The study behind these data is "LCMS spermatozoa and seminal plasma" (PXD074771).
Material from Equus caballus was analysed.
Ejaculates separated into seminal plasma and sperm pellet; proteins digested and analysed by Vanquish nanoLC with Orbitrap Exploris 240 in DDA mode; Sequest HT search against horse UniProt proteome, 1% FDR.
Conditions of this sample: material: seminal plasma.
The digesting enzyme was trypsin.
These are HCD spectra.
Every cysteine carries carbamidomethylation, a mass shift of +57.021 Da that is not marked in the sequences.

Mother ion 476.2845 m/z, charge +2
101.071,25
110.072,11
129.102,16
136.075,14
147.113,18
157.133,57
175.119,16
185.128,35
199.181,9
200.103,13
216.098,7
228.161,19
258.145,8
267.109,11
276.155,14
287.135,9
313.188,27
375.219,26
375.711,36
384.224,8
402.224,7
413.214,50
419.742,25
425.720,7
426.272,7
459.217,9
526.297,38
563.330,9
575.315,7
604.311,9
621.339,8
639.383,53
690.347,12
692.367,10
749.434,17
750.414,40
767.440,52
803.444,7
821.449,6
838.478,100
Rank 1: IAQLLHEK
Certainty: 0.99
Competing matches: n/a
Modifications: none | Chemical formula: C43H74N12O12 | Calculated monoisotopic mass: 950.5549 Da | Share of listed intensity explained: 81% | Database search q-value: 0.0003 | Source protein: Fibrinogen-like protein 1 (FGL1, A0A9L0RPP3) | Protein positions: 54-61 | Organism: Equus caballus | Residues whose order the peaks leave open: none
Matched peaks:
- y1, 147.11
- y2, 276.16
- y3, 413.21
- y4, 526.30
- y5, 639.38
- y6, 767.44
- y6 2+, 384.22
- y7, 838.48
- y7 2+, 419.74
- b2, 185.13
- b3, 313.19
- b4, 426.27
- y1-H2O, 129.10
- y2-H2O, 258.15
- y6-H2O, 749.43
- y6-NH3, 750.41
- y6-H2O 2+, 375.22
- y6-NH3 2+, 375.71
- y7-NH3, 821.45
- a2, 157.13
- int(AQ), 200.10
- int(HE), 267.11
- imm Q, 101.07
- imm H, 110.07